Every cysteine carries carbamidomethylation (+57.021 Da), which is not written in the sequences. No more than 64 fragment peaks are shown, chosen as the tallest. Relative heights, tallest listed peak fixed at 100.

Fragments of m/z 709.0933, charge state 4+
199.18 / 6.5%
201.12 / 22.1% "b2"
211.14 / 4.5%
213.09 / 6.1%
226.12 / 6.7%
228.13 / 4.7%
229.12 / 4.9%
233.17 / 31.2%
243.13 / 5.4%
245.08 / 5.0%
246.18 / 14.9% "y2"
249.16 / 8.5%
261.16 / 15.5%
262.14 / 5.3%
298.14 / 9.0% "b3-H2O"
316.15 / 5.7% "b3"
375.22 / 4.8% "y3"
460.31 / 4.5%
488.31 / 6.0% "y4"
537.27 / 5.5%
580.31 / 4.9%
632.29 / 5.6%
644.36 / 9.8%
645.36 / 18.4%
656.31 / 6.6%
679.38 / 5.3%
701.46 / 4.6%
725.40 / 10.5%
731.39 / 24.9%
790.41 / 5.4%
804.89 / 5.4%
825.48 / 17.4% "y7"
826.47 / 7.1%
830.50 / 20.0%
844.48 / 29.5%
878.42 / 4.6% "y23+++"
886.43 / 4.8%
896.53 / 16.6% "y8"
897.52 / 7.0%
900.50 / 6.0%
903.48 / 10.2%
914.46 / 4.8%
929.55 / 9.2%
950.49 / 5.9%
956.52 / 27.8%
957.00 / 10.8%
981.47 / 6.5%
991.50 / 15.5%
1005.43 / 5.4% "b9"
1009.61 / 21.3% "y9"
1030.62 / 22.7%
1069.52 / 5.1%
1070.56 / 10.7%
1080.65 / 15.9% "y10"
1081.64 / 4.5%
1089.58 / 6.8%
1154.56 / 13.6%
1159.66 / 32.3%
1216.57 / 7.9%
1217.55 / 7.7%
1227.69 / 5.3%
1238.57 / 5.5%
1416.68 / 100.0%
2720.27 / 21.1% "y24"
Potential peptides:
1) LSDVDRDGM(ox)LDDEEFALASHLIEVK (high)
Modified residues: oxidation on M9
Theoretical neutral mass: 2832.3488 Da
Share of listed intensity explained: 21%
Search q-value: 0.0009
From protein: EH domain-containing protein 2b (ehd2b, Q6P3J7)
Position in protein: 492-516
Taxon: Danio rerio
Neutral mass: 2832.344 Da
Order not fixed by the main ion series: V4-M9, L10-F15, S19-L21, V24-K25

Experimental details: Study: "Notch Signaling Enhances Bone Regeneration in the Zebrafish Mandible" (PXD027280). Organism of origin: Danio rerio. Conditions of this sample: material: regenerating mandible tissue. Digestion protease: trypsin. Run on Q Exactive HF. Multiply charged fragments may be listed at their singly charged m/z, since the data were charge-deconvoluted.